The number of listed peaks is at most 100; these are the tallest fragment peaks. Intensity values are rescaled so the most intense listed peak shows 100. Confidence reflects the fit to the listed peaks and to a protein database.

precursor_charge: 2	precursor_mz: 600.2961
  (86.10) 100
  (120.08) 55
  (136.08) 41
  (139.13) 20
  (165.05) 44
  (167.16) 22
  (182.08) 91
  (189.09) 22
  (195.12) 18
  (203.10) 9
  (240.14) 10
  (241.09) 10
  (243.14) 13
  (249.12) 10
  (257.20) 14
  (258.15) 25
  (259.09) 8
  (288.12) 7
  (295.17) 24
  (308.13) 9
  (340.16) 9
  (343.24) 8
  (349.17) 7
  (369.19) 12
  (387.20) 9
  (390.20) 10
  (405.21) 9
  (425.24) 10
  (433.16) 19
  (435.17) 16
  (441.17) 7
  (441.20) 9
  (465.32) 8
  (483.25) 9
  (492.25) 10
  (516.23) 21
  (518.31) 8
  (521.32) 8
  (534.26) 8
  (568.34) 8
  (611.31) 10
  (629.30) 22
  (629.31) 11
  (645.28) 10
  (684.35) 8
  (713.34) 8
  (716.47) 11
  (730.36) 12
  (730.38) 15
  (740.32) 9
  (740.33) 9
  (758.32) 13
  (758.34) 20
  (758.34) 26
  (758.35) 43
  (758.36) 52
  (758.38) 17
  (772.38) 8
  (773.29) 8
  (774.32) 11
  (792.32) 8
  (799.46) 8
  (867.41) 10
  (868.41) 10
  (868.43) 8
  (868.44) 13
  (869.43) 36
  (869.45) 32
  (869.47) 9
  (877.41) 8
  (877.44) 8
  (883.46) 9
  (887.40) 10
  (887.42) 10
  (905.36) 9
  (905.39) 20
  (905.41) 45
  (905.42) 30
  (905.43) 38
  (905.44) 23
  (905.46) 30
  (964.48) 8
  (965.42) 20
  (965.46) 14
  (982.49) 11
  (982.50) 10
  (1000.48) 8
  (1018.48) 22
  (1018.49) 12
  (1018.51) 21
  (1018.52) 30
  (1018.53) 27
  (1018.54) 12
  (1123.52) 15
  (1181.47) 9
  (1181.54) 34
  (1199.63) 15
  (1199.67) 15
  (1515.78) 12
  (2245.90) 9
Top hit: KEEEIEFLY (0.99)
Elemental formula: C56H82N10O19
Calculated mass: 1198.5758 Da
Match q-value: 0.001
Protein match: Isoleucine--tRNA ligase, cytoplasmic (IARS1, P41252)
Assigned peaks:
* 120.08 = imm(F)
* 136.08 = imm(Y)
* 182.08 = y1
* 240.14 = b2-H2O
* 258.15 = b2
* 295.17 = y2
* 369.19 = b3-H2O
* 387.20 = b3
* 390.20 = internal IEF
* 516.23 = b4
* 611.31 = b5-H2O
* 629.31 = b5
* 684.35 = y5
* 730.36 = a6
* 740.33 = b6-H2O
* 758.36 = b6
* 877.44 = a7
* 887.42 = b7-H2O
* 905.43 = b7
* 1000.48 = b8-H2O
* 1018.51 = b8

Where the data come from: The analysed material came from Homo sapiens. Recorded for this sample: strain: LCL 721.220; material: B-lymphoblast cell line; genotype: HLA-B*44:05 W147A mutant with tapasin; extract: MHC class I immunoaffinity purified peptides, acid eluted; fraction: 4. Protease: none. The data come from TripleTOF 5600.